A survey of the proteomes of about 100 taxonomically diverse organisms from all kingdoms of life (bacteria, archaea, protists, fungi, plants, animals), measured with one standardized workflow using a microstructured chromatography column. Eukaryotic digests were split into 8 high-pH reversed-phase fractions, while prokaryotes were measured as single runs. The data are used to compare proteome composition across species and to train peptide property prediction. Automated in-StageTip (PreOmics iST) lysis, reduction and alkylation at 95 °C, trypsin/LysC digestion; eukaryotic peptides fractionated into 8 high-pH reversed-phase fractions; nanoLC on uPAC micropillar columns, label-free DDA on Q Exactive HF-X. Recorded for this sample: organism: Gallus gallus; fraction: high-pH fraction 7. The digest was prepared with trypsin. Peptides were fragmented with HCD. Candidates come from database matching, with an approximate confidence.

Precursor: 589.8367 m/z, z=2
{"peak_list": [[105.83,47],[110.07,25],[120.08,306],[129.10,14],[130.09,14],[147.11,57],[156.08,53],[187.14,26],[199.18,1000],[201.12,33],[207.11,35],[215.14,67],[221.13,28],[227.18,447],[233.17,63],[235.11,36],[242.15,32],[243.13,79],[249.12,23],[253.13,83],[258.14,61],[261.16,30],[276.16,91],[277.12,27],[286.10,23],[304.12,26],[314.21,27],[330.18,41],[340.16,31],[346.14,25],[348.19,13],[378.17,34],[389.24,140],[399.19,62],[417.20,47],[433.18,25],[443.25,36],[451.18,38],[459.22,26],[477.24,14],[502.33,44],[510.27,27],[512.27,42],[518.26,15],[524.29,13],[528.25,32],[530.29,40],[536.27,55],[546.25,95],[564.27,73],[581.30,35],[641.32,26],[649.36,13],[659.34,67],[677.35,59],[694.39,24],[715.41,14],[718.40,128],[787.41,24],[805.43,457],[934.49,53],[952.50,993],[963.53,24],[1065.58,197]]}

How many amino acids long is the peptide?
Peptide length = 10 residues.

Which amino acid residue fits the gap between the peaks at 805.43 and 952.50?
The gap is 147.07, which matches phenylalanine (F), residue mass 147.07.

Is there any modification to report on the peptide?
No, nothing to report.

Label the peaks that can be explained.
- 120.08: imm. F
- 129.10: y1-H2O
- 130.09: y1-NH3
- 147.11: y1
- 199.18: a2
- 201.12: int SL
- 207.11: int FS-CO
- 215.14: int IE-CO
- 227.18: b2
- 233.17: int LF-CO
- 235.11: int FS
- 243.13: int IE
- 258.14: y2-H2O
- 261.16: int LF
- 276.16: y2
- 286.10: int SES-H2O
- 304.12: int SES
- 314.21: int SLI
- 348.19: int LFS
- 389.24: y3
- 417.20: int SESL
- 451.18: int FSES
- 477.24: int LFSE
- 502.33: y4
- 524.29: y9-H2O 2+
- 649.36: a6
- 659.34: b6-H2O
- 677.35: b6
- 718.40: y6
- 787.41: y7-H2O
- 805.43: y7
- 934.49: y8-H2O
- 952.50: y8
- 1065.58: y9

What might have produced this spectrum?
* ILFSESLIEK (99%)

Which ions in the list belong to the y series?
y1, y2, y3, y4, y6, y7, y8 and y9.

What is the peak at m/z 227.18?
The ion b2 gives the peak at m/z 227.18; it corresponds to the first 2 residues (IL), charge 1+.